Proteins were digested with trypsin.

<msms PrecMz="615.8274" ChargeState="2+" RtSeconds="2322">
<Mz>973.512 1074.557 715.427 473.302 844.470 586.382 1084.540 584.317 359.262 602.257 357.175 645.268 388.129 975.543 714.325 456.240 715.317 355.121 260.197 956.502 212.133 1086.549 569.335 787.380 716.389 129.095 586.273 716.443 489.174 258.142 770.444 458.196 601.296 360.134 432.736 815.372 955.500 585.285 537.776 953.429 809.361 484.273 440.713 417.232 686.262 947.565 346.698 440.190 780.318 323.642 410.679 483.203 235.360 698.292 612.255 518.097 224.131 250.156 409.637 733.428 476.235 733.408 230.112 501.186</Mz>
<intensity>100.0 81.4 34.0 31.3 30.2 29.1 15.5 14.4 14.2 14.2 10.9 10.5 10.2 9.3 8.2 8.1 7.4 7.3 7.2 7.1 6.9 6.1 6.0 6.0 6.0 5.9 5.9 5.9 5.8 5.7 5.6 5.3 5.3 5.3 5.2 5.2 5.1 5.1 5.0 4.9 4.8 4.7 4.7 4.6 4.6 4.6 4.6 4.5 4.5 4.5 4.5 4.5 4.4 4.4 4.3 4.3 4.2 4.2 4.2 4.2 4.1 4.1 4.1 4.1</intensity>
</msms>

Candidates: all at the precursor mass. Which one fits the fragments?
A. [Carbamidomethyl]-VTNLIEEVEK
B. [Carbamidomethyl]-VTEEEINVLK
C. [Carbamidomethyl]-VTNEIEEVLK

Choice B, [Carbamidomethyl]-VTEEEINVLK. b and y ions matched to peaks: 5 for A, 11 for B and 6 for C.

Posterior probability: 0.85
Peak identities:
- 260.197: y2
- 359.262: y3
- 473.302: y4
- 586.382: y5
- 715.427: y6
- 844.470: y7
- 973.512: y8
- 1074.557: y9
- 537.776: y9^2+
- 258.142: b2
- 645.268: b5
- 1084.540: b9
- 955.500: y8-H2O
- 357.175: EIN internal
- 360.134: TEE internal
- 388.129: EEE internal
- 456.240: EINV internal
- 489.174: TEEE internal